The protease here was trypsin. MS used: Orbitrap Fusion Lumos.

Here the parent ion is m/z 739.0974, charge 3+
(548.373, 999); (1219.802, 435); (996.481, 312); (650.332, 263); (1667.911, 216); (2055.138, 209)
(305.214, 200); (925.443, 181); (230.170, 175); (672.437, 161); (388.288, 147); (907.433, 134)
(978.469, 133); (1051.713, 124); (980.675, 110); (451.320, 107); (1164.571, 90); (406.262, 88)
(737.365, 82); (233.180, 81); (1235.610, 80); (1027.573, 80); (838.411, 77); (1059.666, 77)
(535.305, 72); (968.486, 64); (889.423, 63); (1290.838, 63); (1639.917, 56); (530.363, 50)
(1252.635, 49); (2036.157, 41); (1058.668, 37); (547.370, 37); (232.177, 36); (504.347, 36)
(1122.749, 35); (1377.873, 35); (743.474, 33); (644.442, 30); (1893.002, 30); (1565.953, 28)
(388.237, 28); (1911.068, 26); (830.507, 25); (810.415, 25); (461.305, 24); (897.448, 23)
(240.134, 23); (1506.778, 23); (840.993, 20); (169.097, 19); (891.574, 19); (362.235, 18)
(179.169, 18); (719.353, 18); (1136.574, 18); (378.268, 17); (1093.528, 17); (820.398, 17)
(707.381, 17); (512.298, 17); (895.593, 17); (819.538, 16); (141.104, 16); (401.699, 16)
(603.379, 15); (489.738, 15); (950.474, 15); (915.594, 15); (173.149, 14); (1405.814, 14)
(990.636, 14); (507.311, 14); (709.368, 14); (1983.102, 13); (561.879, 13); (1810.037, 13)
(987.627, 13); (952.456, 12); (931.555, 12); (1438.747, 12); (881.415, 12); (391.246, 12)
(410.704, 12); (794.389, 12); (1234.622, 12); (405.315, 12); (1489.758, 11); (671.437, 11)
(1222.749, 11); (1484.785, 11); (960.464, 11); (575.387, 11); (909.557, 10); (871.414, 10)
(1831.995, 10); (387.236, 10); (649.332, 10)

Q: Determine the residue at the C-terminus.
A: K = lysine.

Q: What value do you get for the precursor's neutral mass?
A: Multiplying (m/z − 1.00728) by 3 gives a neutral mass of 2214.270 Da.

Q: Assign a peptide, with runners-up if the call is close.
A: [TMTpro]-TEN[Deamidated]STSAPAAK[TMTpro]PK[TMTpro]
Estimated confidence: very high, 99%

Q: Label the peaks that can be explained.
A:
451.320 y(1)
548.373 y(2)
980.675 y(3)
1051.713 y(4)
1122.749 y(5)
561.879 y(5)^2
1219.802 y(6)
1290.838 y(7)
1377.873 y(8)
1565.953 y(10)
840.993 y(11)^2
1810.037 y(12)
406.262 b(1)
535.305 b(2)
650.332 b(3)
737.365 b(4)
838.411 b(5)
925.443 b(6)
996.481 b(7)
1093.528 b(8)
1164.571 b(9)
1235.610 b(10)
1667.911 b(11)
530.363 y(2)-18
719.353 b(4)-18
820.398 b(5)-18
907.433 b(6)-18
978.469 b(7)-18
378.268 a(1)
507.311 a(2)
709.368 a(4)
810.415 a(5)
897.448 a(6)
968.486 a(7)
1136.574 a(9)
1639.917 a(11)
141.104 internal-AP-28
169.097 internal-AP
240.134 internal-APA
504.347 internal-AK[TMTpro]
575.387 internal-AAK[TMTpro]
672.437 internal-PAAK[TMTpro]
305.214 tag ion